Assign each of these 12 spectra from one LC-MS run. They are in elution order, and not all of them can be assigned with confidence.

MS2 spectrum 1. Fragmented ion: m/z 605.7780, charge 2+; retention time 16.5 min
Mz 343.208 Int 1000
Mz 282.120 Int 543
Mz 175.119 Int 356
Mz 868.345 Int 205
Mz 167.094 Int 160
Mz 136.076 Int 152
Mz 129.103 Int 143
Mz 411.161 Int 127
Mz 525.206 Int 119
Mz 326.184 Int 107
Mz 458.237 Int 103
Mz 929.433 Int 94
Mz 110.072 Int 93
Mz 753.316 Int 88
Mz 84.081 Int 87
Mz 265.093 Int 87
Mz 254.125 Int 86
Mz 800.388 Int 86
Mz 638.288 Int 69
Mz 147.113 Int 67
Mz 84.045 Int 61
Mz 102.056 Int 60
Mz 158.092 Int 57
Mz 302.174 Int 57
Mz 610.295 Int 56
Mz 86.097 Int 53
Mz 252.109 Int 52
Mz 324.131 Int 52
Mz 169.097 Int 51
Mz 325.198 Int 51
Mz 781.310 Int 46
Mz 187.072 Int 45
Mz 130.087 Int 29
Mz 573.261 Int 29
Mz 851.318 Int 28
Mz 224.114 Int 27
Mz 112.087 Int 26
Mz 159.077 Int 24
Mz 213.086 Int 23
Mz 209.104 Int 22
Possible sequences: {"[Carbamidomethyl]-SHENIDDPAR": "low", "SH[Carbamidomethyl]ENIDDPAR": "very low"}
The doubt is over which residue is modified.
Assigned peaks (best match): 84.045 (immonium E-H2O) | 86.097 (immonium L/I) | 102.056 (immonium E) | 110.072 (immonium H) | 112.087 (immonium R-NH3) | 158.092 (y1-NH3+) | 169.097 (int. PA) | 175.119 (y1+) | 213.086 (int. DP) | 254.125 (a2+) | 282.120 (b2+) | 325.198 (y3-H2O+) | 326.184 (y3-NH3+) | 343.208 (y3+) | 411.161 (b3+) | 458.237 (y4+) | 525.206 (b4+) | 573.261 (y5+) | 610.295 (a5+) | 638.288 (b5+) | 753.316 (b6+) | 800.388 (y7+) | 851.318 (b7-NH3+) | 868.345 (b7+) | 929.433 (y8+)

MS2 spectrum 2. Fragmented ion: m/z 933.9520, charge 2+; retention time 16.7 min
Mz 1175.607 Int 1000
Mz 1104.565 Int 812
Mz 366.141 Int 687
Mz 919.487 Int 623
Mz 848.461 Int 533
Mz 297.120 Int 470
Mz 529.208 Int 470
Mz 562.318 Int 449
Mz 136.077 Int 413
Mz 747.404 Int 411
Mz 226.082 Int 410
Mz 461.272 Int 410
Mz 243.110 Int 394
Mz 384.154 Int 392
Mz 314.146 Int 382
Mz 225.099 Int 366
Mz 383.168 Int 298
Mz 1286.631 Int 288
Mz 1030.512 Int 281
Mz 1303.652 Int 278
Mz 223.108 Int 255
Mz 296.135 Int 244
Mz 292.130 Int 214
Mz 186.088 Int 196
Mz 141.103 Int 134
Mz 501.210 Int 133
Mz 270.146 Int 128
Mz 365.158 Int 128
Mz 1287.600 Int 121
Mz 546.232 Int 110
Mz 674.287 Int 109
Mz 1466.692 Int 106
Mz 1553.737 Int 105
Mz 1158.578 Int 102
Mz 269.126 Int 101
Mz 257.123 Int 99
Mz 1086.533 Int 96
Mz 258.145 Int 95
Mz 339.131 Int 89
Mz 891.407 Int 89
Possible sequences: {"QNASYQAGQATGQTK[Carbamidomethyl]EK": "low", "QNASYQAGQATGQTKE[Carbamidomethyl]K": "very low"}
The doubt is over which residue is modified.
Assigned peaks (best match): 136.077 (immonium Y) | 186.088 (int. NA) | 225.099 (b2-H2O+) | 226.082 (b2-NH3+) | 243.110 (b2+) | 257.123 (int. QAG) | 258.145 (y2-H2O+) | 292.130 (int. YQ) | 296.135 (b3-H2O+) | 297.120 (b3-NH3+) | 314.146 (b3+) | 383.168 (b4-H2O+) | 384.154 (b4-NH3+) | 461.272 (y3+) | 546.232 (b5-H2O+) | 562.318 (y4+) | 674.287 (b6-H2O+) | 747.404 (y6+) | 848.461 (y7+) | 919.487 (y8+) | 1030.512 (y9-NH3+) | 1086.533 (y10-H2O+) | 1104.565 (y10+) | 1158.578 (y11-NH3+) | 1175.607 (y11+) | 1286.631 (y12-NH3+) | 1303.652 (y12+) | 1553.737 (y14+)

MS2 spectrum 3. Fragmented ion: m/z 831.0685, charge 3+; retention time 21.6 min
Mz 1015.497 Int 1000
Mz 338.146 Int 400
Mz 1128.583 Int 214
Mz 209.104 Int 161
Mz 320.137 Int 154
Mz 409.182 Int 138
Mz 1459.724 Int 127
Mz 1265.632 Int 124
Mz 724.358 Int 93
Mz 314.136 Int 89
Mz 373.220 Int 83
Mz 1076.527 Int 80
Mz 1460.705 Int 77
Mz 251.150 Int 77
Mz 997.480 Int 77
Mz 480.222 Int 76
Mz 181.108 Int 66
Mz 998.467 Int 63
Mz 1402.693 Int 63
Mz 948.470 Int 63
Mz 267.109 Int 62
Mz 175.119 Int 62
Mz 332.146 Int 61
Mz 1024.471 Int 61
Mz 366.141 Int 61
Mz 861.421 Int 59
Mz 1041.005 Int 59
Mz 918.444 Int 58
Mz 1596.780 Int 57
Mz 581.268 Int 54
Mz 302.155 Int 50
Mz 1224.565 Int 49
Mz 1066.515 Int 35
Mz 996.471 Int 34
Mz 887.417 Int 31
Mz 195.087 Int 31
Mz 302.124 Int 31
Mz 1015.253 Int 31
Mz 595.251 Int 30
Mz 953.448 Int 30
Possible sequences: {"AEHAADAQVHGHHLPGHSTYPTR as its M+2 isotope": "high"}
Share of listed intensity explained: 85%; Bonds covered: 15 of 22; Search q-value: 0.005; Stretches of unproven order: A1-H3, A7-V9, S18-Y20, P21-T22
Assigned peaks: 175.119 (y1+) | 181.108 (int. HA-CO) | 195.087 (int. HG) | 209.104 (int. HA) | 251.150 (int. HL) | 267.109 (int. EH) | 320.137 (b3-H2O+) | 332.146 (int. HGH) | 338.146 (b3+) | 373.220 (y3+) | 409.182 (b4+) | 480.222 (b5+) | 595.251 (b6+) | 724.358 (y6+) | 861.421 (y7+) | 918.444 (y8+) | 996.471 (y18-H2O++) | 997.480 (y9-H2O+) | 998.467 (y9-NH3+) | 1015.497 (y9+) | 1041.005 (y19++) | 1076.527 (y20++) | 1128.583 (y10+) | 1224.565 (b12+) | 1265.632 (y11+) | 1402.693 (y12+) | 1459.724 (y13+) | 1596.780 (y14+)

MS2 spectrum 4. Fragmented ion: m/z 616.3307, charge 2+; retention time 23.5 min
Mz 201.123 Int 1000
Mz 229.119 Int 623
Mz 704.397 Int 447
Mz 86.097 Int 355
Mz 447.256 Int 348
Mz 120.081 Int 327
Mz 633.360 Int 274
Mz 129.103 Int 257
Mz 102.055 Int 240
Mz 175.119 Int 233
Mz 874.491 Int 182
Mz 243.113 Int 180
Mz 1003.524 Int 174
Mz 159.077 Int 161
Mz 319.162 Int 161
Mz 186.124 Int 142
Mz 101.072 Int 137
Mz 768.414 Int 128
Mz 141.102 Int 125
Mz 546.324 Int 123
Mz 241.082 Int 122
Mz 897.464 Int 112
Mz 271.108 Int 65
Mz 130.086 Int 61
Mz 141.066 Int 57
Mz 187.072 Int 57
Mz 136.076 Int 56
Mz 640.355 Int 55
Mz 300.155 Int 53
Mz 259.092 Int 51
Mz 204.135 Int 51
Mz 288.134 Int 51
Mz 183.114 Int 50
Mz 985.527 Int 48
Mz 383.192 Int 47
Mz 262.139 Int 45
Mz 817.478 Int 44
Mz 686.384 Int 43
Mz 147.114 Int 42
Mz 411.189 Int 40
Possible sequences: {"VEEGLASVKD[Carbamidomethyl]K": "low", "VEEGLASVK[Carbamidomethyl]DK": "very low"}
The doubt is over which residue is modified.
Assigned peaks (best match): 86.097 (immonium L/I) | 102.055 (immonium E) | 129.103 (y1-H2O+) | 130.086 (y1-NH3+) | 141.066 (int. AS-H2O) | 147.114 (y1+) | 159.077 (int. AS) | 187.072 (int. EG) | 201.123 (a2+) | 229.119 (b2+) | 241.082 (int. EE-H2O) | 259.092 (int. EE) | 300.155 (int. EGL) | 319.162 (y2+) | 447.256 (y3+) | 546.324 (y4+) | 633.360 (y5+) | 686.384 (y6-H2O+) | 704.397 (y6+) | 817.478 (y7+) | 874.491 (y8+) | 985.527 (y9-H2O+) | 1003.524 (y9+)

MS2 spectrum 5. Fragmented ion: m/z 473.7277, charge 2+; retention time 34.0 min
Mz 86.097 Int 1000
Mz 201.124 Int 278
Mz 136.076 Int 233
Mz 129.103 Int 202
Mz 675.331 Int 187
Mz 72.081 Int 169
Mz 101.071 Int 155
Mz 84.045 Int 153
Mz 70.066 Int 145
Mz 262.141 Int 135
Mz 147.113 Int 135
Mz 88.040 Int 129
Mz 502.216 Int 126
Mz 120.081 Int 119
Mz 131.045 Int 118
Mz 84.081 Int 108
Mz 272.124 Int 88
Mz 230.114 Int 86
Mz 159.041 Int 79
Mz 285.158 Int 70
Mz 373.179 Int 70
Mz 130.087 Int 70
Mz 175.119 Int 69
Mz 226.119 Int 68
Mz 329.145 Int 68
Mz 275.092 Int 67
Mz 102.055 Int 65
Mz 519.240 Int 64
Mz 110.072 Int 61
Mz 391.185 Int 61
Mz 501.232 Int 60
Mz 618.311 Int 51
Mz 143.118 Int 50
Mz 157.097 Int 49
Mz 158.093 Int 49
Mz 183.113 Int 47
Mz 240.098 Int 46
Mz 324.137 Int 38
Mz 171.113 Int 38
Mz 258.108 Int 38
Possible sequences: {"[Carbamyl]-DLGVQEDK": "fairly high"}
Share of listed intensity explained: 76%; Bonds covered: 7 of 7; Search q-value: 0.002; Stretches of unproven order: none
Assigned peaks: 72.081 (immonium V) | 84.045 (immonium E-H2O) | 84.081 (immonium K-NH3) | 86.097 (immonium L/I) | 88.040 (immonium D) | 101.071 (immonium Q) | 102.055 (immonium E) | 129.103 (y1-H2O+) | 130.087 (y1-NH3+) | 131.045 (a1+) | 143.118 (int. LG-CO) | 147.113 (y1+) | 157.097 (int. GV) | 159.041 (b1+) | 171.113 (int. LG) | 230.114 (int. QE-CO) | 240.098 (int. QE-H2O) | 258.108 (int. QE) | 262.141 (y2+) | 272.124 (b2+) | 285.158 (int. GVQ) | 329.145 (b3+) | 373.179 (y3-H2O+) | 391.185 (y3+) | 501.232 (y4-H2O+) | 502.216 (y4-NH3+) | 519.240 (y4+) | 618.311 (y5+) | 675.331 (y6+)

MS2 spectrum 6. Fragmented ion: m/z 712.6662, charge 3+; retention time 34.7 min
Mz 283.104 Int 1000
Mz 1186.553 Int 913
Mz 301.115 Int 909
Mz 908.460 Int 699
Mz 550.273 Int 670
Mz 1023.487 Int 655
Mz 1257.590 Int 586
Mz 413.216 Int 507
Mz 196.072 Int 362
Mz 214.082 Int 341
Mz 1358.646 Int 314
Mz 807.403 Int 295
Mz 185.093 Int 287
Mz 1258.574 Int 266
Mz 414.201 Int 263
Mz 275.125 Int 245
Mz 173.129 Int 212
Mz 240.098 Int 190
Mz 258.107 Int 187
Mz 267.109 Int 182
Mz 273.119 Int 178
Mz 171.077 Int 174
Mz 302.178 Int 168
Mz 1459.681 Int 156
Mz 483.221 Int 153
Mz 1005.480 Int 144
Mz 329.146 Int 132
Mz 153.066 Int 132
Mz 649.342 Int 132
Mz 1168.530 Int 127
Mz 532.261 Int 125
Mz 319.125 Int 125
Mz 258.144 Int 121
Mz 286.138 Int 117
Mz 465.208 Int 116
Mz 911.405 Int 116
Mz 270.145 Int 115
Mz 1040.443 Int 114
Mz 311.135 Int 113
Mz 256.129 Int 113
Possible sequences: {"ADAAGTTSDLYM[Oxidation]AYKGPEEK as its M+2 isotope": "low"}
Assigned peaks: 240.098 (b3-H2O+) | 258.107 (b3+) | 258.144 (y2-H2O+) | 311.135 (b4-H2O+) | 329.146 (b4+) | 1459.681 (y12+)

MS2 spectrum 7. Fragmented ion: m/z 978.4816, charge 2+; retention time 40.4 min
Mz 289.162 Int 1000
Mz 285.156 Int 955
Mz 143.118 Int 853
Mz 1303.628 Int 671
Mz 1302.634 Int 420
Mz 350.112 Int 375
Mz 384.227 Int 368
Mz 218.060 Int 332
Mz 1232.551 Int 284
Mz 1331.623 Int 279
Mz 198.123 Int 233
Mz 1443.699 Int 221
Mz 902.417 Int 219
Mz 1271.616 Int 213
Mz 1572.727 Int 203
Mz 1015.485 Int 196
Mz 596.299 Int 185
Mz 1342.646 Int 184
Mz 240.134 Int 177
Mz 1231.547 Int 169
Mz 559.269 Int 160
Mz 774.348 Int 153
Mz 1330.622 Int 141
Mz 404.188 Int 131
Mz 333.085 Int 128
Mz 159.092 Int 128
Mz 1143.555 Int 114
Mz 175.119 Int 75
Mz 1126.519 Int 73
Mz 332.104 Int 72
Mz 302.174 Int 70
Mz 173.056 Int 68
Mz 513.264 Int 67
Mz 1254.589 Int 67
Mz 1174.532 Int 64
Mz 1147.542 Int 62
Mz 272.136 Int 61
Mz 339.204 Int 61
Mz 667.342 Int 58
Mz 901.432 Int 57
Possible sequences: {"[Carbamidomethyl]-INVETAQQLQNQQDNR": "medium"}
Assigned peaks: 143.118 (a1+) | 175.119 (y1+) | 272.136 (y2-NH3+) | 285.156 (b2+) | 289.162 (y2+) | 384.227 (b3+) | 404.188 (y3+) | 513.264 (b4+) | 596.299 (b5-H2O+) | 667.342 (b6-H2O+) | 774.348 (y6+) | 902.417 (y7+) | 1015.485 (y8+) | 1126.519 (y9-NH3+) | 1143.555 (y9+) | 1254.589 (y10-NH3+) | 1271.616 (y10+) | 1342.646 (y11+) | 1443.699 (y12+) | 1572.727 (y13+)

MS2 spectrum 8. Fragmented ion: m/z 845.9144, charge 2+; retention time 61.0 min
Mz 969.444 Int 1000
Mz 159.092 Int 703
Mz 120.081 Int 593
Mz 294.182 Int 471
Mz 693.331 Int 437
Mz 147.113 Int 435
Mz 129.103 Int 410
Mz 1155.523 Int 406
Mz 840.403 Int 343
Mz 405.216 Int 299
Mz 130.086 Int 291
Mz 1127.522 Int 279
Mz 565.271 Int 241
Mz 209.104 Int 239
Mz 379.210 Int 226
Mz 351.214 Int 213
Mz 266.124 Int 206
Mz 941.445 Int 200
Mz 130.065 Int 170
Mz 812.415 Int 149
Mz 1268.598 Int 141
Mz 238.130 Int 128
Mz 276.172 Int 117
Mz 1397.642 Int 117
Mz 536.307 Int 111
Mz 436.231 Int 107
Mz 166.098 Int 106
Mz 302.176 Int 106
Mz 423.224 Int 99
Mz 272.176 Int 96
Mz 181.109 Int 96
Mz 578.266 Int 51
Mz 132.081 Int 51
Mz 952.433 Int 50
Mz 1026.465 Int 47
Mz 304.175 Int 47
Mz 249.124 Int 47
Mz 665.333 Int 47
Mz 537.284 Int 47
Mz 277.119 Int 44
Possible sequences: {"H[Carbamidomethyl]AIGEQFEWIEFK": "very low", "[Carbamidomethyl]-HAIGEQFEWIEFK": "very low", "HAIGE[Carbamidomethyl]QFEWIEFK": "very low"}
The doubt is over which residue is modified.
Assigned peaks (best match): 120.081 (immonium F) | 129.103 (y1-H2O+) | 130.086 (y1-NH3+) | 147.113 (y1+) | 159.092 (immonium W) | 238.130 (a2+) | 249.124 (int. FE-CO) | 266.124 (b2+) | 276.172 (y2-H2O+) | 277.119 (int. FE) | 294.182 (y2+) | 351.214 (a3+) | 379.210 (b3+) | 405.216 (y3-H2O+) | 423.224 (y3+) | 436.231 (b4+) | 536.307 (y4+) | 565.271 (b5+) | 578.266 (b9++) | 665.333 (a6+) | 693.331 (b6+) | 840.403 (b7+) | 941.445 (a8+) | 969.444 (b8+) | 1127.522 (a9+) | 1155.523 (b9+) | 1268.598 (b10+) | 1397.642 (b11+)

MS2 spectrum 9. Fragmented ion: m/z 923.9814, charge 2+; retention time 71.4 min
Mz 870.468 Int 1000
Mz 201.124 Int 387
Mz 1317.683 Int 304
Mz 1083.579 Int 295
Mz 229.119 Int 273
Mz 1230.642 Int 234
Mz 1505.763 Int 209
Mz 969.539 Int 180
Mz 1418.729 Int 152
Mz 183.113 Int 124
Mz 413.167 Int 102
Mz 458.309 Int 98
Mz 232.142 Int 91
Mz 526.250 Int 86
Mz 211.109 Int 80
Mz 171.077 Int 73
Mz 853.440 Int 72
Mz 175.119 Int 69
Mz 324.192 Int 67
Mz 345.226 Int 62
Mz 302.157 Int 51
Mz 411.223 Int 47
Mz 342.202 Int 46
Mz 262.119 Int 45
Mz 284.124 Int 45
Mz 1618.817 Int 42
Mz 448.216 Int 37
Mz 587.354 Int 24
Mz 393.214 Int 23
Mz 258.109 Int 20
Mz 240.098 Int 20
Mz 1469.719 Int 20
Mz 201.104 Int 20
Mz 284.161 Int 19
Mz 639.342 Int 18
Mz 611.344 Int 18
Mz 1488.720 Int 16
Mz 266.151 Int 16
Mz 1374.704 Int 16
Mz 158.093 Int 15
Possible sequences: {"EVLSTSFNVPE[Carbamidomethyl]ELLGR": "medium"}
Assigned peaks: 158.093 (y1-NH3+) | 175.119 (y1+) | 201.124 (a2+) | 211.109 (b2-H2O+) | 229.119 (b2+) | 232.142 (y2+) | 262.119 (int. FN) | 284.124 (int. PE[Carbamidomethyl]) | 324.192 (b3-H2O+) | 342.202 (b3+) | 345.226 (y3+) | 411.223 (b4-H2O+) | 413.167 (int. PE[Carbamidomethyl]E) | 458.309 (y4+) | 526.250 (int. PE[Carbamidomethyl]EL) | 587.354 (y5+) | 853.440 (y7-NH3+) | 870.468 (y7+) | 969.539 (y8+) | 1083.579 (y9+) | 1230.642 (y10+) | 1317.683 (y11+) | 1418.729 (y12+) | 1505.763 (y13+)

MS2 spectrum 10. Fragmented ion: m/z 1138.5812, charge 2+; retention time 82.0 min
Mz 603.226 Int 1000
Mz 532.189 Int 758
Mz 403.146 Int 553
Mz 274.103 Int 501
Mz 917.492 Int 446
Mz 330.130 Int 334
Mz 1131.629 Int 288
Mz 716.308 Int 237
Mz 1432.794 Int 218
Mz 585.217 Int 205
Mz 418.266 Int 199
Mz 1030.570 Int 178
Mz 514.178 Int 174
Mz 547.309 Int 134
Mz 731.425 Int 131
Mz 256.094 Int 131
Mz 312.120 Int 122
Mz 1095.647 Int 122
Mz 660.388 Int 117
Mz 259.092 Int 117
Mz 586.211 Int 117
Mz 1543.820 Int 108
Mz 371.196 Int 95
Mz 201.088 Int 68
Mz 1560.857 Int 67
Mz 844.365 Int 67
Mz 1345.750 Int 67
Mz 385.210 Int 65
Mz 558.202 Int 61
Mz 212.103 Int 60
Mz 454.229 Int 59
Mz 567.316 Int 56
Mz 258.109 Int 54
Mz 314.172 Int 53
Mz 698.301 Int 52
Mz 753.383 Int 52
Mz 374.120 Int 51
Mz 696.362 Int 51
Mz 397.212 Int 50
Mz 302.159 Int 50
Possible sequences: {"[Carbamidomethyl]-TDEEALQSTITIGEALEATVK": "medium", "TD[Carbamidomethyl]EEALQSTITIGEALEATVK": "very low"}
The doubt is over which residue is modified.
Assigned peaks (best match): 201.088 (int. EA) | 256.094 (b2-H2O+) | 258.109 (int. GEA) | 259.092 (int. EE) | 274.103 (b2+) | 312.120 (int. EEA-H2O) | 314.172 (int. EAL) | 330.130 (int. EEA) | 374.120 (int. DEE) | 385.210 (int. ALEA) | 403.146 (b3+) | 418.266 (y4+) | 514.178 (b4-H2O+) | 532.189 (b4+) | 547.309 (y5+) | 585.217 (b5-H2O+) | 603.226 (b5+) | 660.388 (y6+) | 698.301 (b6-H2O+) | 716.308 (b6+) | 731.425 (y7+) | 844.365 (b7+) | 917.492 (y9+) | 1030.570 (y10+) | 1131.629 (y11+) | 1345.750 (y13+) | 1432.794 (y14+) | 1543.820 (y15-NH3+) | 1560.857 (y15+)

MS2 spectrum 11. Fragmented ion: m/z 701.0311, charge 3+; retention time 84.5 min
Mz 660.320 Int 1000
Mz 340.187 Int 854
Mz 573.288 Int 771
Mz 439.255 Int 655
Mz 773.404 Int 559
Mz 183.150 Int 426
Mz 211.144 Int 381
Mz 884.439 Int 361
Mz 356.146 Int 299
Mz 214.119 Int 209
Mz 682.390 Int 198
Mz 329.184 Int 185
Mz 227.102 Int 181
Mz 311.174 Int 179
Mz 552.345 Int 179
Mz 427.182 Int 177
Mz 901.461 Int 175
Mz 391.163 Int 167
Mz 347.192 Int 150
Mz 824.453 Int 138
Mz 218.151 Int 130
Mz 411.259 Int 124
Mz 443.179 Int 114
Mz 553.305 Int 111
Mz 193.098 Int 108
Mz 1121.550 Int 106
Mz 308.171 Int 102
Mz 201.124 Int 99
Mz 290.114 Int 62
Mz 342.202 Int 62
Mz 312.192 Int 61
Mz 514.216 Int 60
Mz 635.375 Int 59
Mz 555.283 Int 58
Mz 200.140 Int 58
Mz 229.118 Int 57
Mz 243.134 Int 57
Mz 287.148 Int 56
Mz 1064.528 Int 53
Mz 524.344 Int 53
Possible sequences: {"[Carbamyl]-GLPLEVITNGYQISPEEAK": "fairly high"}
Share of listed intensity explained: 85%; Bonds covered: 11 of 18; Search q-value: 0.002; Protein: 12S seed storage protein CRB (CRB, P15456); Position in protein: 413-431; Stretches of unproven order: G1-L2, L4-E5, V6-N9, P15-E16, A18-K19
Assigned peaks: 183.150 (int. LP-CO) | 200.140 (y2-H2O+) | 201.124 (y2-NH3+) | 211.144 (int. LP) | 214.119 (b2+) | 218.151 (y2+) | 227.102 (int. PE) | 229.118 (int. EV) | 243.134 (int. LE) | 287.148 (y5++) | 311.174 (b3+) | 329.184 (y3-H2O+) | 340.187 (int. PLE) | 342.202 (int. LEV) | 347.192 (y3+) | 356.146 (int. PEE) | 427.182 (int. PEEA) | 439.255 (int. PLEV) | 443.179 (int. SPEE) | 553.305 (b5+) | 555.283 (y5-H2O+) | 573.288 (y5+) | 660.320 (y6+) | 773.404 (y7+) | 884.439 (y8-NH3+) | 901.461 (y8+) | 1064.528 (y9+) | 1121.550 (y10+)

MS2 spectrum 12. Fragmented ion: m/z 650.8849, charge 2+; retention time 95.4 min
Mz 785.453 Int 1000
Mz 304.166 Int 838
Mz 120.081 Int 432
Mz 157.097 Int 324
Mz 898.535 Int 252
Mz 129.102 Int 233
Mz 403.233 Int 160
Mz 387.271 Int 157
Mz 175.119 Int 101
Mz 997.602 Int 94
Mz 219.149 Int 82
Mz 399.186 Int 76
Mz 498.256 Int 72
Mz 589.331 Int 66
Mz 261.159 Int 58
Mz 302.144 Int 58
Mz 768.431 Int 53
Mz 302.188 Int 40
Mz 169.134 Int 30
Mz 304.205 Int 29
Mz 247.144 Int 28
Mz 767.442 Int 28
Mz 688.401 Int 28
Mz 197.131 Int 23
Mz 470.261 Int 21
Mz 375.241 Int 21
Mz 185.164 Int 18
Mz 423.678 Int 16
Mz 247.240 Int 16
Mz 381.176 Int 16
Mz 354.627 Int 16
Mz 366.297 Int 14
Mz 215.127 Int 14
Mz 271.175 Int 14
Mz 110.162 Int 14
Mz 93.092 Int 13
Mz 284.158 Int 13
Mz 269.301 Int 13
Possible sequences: {"[Carbamyl]-IFVLPVSDVIR": "fairly high"}
Share of listed intensity explained: 91%; Bonds covered: 8 of 10; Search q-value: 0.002; Stretches of unproven order: S7-D8, V9-I10
Assigned peaks: 120.081 (immonium F) | 129.102 (a1+) | 157.097 (b1+) | 175.119 (y1+) | 219.149 (int. FV-CO) | 247.144 (int. FV) | 271.175 (y2-NH3+) | 284.158 (int. PVS) | 304.166 (b2+) | 375.241 (a3+) | 387.271 (y3+) | 399.186 (int. PVSD) | 403.233 (b3+) | 498.256 (int. PVSDV) | 589.331 (y5+) | 688.401 (y6+) | 767.442 (y7-H2O+) | 768.431 (y7-NH3+) | 785.453 (y7+) | 898.535 (y8+) | 997.602 (y9+)

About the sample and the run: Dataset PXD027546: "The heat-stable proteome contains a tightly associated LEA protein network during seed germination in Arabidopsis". Sample species: Arabidopsis thaliana. The study follows Arabidopsis seed germination over 72 hours, from dry seed through 24, 36, 48, 60 and 72 hours after imbibition. It focuses on the heat-stable proteome, including late embryogenesis abundant proteins, alongside primary metabolites. Three biological replicates per time point were used for proteomics. Sample details: strain: Col-0; genotype: wild type; extract: heat-stable protein fraction. Protein digestion was performed with trypsin. Fragment spectra were generated by HCD and measured on Q Exactive HF.